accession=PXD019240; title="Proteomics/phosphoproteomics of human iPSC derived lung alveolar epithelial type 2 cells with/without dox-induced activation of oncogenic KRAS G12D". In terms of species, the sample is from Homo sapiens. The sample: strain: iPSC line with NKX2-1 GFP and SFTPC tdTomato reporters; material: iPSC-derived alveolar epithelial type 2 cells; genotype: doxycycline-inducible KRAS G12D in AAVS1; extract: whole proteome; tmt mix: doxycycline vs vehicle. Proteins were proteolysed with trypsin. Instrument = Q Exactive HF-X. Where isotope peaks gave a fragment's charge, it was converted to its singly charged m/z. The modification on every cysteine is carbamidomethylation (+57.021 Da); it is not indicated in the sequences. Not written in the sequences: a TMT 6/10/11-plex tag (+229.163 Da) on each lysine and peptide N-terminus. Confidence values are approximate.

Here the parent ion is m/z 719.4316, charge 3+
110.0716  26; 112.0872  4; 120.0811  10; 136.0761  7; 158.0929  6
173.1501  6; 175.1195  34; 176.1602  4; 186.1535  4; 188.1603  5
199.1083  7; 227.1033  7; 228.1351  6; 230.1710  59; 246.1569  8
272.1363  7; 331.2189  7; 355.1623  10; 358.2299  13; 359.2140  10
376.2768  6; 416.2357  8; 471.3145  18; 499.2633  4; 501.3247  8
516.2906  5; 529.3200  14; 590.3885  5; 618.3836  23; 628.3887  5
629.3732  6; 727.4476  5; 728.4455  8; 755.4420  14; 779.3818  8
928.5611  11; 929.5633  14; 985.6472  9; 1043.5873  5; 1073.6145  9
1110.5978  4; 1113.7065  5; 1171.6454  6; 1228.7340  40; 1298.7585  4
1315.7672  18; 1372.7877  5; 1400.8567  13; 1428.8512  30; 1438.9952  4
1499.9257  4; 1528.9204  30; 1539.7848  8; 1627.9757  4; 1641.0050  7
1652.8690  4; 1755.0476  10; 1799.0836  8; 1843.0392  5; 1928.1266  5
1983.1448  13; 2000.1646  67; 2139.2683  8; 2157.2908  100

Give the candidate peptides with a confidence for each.
- EGIVKQDSLVINLNR, 99%

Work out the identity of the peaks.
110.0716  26 n/a; 112.0872  4 immonium R-NH3; 120.0811  10 n/a; 136.0761  7 n/a; 158.0929  6 y1-NH3
173.1501  6 n/a; 175.1195  34 y1; 176.1602  4 n/a; 186.1535  4 n/a; 188.1603  5 n/a
199.1083  7 n/a; 227.1033  7 n/a; 228.1351  6 n/a; 230.1710  59 whole tag; 246.1569  8 n/a
272.1363  7 y2-NH3; 331.2189  7 a1; 355.1623  10 n/a; 358.2299  13 n/a; 359.2140  10 b1
376.2768  6 n/a; 416.2357  8 b2; 471.3145  18 n/a; 499.2633  4 y4-NH3; 501.3247  8 a3
516.2906  5 y4; 529.3200  14 b3; 590.3885  5 n/a; 618.3836  23 n/a; 628.3887  5 b4
629.3732  6 y5; 727.4476  5 n/a; 728.4455  8 y6; 755.4420  14 n/a; 779.3818  8 n/a
928.5611  11 y8; 929.5633  14 n/a; 985.6472  9 b5; 1043.5873  5 y9; 1073.6145  9 n/a
1110.5978  4 n/a; 1113.7065  5 b6; 1171.6454  6 y10; 1228.7340  40 b7; 1298.7585  4 n/a
1315.7672  18 b8; 1372.7877  5 n/a; 1400.8567  13 a9; 1428.8512  30 b9; 1438.9952  4 n/a
1499.9257  4 n/a; 1528.9204  30 n/a; 1539.7848  8 n/a; 1627.9757  4 y12; 1641.0050  7 b11
1652.8690  4 n/a; 1755.0476  10 b12; 1799.0836  8 n/a; 1843.0392  5 n/a; 1928.1266  5 n/a
1983.1448  13 n/a; 2000.1646  67 n/a; 2139.2683  8 n/a; 2157.2908  100 n/a

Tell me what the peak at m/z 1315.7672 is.
m/z 1315.7672 is due to b8, that is, the first 8 residues (EGIVKQDS), charge 1+.

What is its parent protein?
FACT complex subunit SPT16 (SUPT16H, Q9Y5B9), residues 643 to 657.